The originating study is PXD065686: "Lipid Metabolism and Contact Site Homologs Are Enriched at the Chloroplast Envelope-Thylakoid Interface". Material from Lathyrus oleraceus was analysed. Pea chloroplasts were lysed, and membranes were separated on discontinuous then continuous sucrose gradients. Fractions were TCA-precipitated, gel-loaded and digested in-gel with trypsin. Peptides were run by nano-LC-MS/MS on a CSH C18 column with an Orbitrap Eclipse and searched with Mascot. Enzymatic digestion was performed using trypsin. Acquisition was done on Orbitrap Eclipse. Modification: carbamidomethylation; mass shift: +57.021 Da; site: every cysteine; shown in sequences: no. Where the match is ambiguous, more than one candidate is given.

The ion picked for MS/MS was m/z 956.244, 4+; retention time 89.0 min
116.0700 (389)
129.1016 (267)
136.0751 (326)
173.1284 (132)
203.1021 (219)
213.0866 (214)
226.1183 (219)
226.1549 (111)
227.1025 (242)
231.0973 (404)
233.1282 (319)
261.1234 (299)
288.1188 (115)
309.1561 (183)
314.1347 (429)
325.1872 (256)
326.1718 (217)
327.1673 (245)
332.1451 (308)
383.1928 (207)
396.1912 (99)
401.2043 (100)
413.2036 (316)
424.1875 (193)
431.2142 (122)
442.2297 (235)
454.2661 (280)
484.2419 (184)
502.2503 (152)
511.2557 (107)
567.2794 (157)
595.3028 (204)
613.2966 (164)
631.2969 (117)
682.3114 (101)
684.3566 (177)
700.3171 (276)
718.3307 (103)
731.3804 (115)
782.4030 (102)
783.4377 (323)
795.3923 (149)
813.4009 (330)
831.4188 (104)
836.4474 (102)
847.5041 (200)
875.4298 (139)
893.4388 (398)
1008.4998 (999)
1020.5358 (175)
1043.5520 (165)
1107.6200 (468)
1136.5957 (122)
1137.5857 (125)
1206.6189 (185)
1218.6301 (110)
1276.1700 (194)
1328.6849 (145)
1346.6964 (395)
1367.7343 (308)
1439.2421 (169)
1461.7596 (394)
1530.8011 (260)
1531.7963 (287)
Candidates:
1. TETVAESIPVQPKPLSPYPYYPDLKPPTSPSPTQP (0.90)
Mods: none; Theoretical neutral mass: 3820.9451 Da; Share of listed intensity explained: 68%; Bonds covered: 11 of 34; Source protein: Rhodanese-like domain-containing protein 4 (KIW84_045442, A0A9D5ARR1); Residues: 458-492; Taxon: Pisum sativum; Order not shown by the fragments: T1-E2, I8-Y21, P22-L24, P26-S31, P32-Q34
Peak labels: 1008.4998 = y10 | 314.1347 = b3-H2O | 231.0973 = b2 | 893.4388 = y9-H2O | 1346.6964 = y13-H2O | 1461.7596 = y14 | 116.0700 = y1 | 813.4009 = b8-H2O | 136.0751 = Imm-Y | 233.1282 = PY-CO internal | 413.2036 = b4-H2O | 332.1451 = b3 | 261.1234 = PY internal | 454.2661 = PDLK internal | 700.3171 = b7-H2O | 325.1872 = PVQ internal | 327.1673 = y3-H2O | 227.1025 = y2-NH3 | 442.2297 = y4 | 203.1021 = a2 | 226.1183 = y2-H2O | 326.1718 = PDL internal | 213.0866 = b2-H2O | 383.1928 = PPTS internal | 424.1875 = YPY internal | 484.2419 = b5-H2O | 1439.2421 = y26-NH3^2+ | 567.2794 = PPTSPS internal | 502.2503 = b5 | 1137.5857 = b11-H2O | 431.2142 = b4 | 1136.5957 = y11 | 631.2969 = b6 | 288.1188 = AES internal | 731.3804 = y14^2+ | 226.1549 = PK internal | 511.2557 = y5-H2O | 718.3307 = b7 | 401.2043 = ETVA internal